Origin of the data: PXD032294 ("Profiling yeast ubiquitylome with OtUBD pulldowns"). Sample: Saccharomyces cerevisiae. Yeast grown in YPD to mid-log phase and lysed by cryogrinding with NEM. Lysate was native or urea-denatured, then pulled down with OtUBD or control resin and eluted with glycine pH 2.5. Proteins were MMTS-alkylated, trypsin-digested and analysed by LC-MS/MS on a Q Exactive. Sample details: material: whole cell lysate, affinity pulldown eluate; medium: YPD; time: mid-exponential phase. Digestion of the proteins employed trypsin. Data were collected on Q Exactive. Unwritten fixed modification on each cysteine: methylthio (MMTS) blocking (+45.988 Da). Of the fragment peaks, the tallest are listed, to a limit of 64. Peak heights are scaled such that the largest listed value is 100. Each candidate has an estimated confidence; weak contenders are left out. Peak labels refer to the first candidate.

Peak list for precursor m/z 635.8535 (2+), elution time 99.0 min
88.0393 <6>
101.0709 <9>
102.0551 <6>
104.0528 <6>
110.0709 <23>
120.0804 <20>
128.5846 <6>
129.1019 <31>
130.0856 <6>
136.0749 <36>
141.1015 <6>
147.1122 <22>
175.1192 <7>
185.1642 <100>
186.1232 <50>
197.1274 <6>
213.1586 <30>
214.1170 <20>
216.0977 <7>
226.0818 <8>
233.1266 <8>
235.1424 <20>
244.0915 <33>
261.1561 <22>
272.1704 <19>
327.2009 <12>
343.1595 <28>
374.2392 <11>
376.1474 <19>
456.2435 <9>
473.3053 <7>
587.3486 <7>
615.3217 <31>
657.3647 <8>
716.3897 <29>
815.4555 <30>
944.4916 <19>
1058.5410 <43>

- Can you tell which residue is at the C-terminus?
  K = lysine.

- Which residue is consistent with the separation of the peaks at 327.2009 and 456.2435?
  Gap 129.0426: glutamate (E), residue mass 129.0426.

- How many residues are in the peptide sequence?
  11 residues long.

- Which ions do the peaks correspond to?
  y1: 147.11
y2: 261.16
y3: 374.24
y4: 473.31
y5: 587.35
y6: 716.39
y7: 815.46
y8: 944.49
y9: 1058.54
b2: 213.16
b3: 327.20
b4: 456.24
y1-H2O: 129.10
y1-NH3: 130.09
a2: 185.16
int VN-CO: 186.12
int VN: 214.12
int NE-CO: 216.10
int NE-H2O: 226.08
int NE: 244.09
int VNE: 343.16
immonium E: 102.06

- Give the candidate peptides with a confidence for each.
  LVNEVENVLNK (99%)

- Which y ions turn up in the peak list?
  y1, y2, y3, y4, y5, y6, y7, y8 and y9.

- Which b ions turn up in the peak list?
  b2, b3 and b4.

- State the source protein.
  Serine/threonine-protein kinase GIN4 (GIN4, Q12263), residues 1126 to 1136.